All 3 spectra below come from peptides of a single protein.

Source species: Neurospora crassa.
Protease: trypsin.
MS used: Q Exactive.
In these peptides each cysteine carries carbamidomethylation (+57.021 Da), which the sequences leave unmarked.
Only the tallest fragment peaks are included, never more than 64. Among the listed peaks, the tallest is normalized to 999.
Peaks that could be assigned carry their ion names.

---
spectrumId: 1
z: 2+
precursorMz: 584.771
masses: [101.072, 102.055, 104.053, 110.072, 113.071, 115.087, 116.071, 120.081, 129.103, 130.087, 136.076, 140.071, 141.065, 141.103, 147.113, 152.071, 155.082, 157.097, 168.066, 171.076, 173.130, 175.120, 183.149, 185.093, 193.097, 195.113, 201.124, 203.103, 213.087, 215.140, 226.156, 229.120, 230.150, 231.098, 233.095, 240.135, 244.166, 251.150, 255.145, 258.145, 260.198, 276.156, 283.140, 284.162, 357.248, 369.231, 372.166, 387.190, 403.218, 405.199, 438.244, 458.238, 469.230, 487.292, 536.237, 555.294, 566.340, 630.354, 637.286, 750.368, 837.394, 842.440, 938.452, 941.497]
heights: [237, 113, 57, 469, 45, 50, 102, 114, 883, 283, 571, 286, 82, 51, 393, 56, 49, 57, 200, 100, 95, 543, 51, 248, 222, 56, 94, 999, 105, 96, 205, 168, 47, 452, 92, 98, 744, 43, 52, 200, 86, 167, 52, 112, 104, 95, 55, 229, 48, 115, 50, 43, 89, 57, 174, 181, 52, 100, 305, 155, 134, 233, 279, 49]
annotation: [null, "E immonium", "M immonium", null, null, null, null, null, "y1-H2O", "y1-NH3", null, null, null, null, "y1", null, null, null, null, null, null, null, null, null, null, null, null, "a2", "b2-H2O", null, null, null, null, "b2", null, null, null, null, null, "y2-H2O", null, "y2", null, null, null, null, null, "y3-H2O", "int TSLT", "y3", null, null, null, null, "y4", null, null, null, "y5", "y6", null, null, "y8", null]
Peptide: TETSLTMEEK
Chance of being right: 0.99

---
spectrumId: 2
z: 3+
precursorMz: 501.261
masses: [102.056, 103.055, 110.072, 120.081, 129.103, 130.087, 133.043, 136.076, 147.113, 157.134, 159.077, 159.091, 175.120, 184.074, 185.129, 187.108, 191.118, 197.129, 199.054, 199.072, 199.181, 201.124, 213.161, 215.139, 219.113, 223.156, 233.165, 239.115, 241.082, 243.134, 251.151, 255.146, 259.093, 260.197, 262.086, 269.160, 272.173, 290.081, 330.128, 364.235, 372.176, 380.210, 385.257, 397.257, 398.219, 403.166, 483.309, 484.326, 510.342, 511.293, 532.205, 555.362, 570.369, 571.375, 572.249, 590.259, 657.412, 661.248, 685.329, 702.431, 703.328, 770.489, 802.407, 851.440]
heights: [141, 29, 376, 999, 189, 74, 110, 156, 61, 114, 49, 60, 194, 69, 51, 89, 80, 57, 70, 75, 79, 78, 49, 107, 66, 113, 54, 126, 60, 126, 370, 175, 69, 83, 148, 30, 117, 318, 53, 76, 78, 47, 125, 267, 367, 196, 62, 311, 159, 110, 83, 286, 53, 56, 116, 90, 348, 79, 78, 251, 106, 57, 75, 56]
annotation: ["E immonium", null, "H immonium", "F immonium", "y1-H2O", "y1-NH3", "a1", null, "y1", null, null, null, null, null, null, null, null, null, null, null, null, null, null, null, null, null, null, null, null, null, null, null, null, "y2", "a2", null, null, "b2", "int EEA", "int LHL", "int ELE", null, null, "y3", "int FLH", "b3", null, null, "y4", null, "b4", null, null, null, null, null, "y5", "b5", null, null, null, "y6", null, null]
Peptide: CELEEAIFLHLK
Chance of being right: 0.99

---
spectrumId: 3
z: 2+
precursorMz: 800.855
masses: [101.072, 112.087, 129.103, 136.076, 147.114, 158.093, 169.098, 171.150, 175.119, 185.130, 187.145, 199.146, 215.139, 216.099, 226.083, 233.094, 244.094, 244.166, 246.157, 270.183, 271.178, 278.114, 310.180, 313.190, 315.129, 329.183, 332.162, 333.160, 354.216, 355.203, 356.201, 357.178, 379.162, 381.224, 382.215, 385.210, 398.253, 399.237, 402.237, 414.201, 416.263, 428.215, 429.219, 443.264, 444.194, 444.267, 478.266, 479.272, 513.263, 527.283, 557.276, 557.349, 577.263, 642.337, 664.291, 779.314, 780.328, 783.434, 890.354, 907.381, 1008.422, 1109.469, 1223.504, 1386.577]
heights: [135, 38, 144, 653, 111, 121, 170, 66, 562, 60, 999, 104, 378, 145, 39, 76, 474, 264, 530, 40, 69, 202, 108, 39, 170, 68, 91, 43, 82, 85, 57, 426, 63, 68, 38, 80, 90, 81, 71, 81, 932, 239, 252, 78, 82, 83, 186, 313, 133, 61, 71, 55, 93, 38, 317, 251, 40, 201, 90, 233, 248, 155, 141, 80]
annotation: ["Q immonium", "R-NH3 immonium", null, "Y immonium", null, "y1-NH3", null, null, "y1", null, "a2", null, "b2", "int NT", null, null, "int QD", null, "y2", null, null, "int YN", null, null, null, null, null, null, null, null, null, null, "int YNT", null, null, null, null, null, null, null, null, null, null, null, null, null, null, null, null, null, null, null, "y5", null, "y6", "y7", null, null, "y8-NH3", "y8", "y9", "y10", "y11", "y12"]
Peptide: TIYNTTQDSSEDAR
Chance of being right: 0.99

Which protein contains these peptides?
Rho-GTPase-activating protein 8 (NCU09537, Q7S2C4).

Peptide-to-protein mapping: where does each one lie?
CELEEAIFLHLK (377-388), TIYNTTQDSSEDAR (574-587), TETSLTMEEK (643-652).

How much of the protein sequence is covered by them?
Covered residues: 36/879 (4%).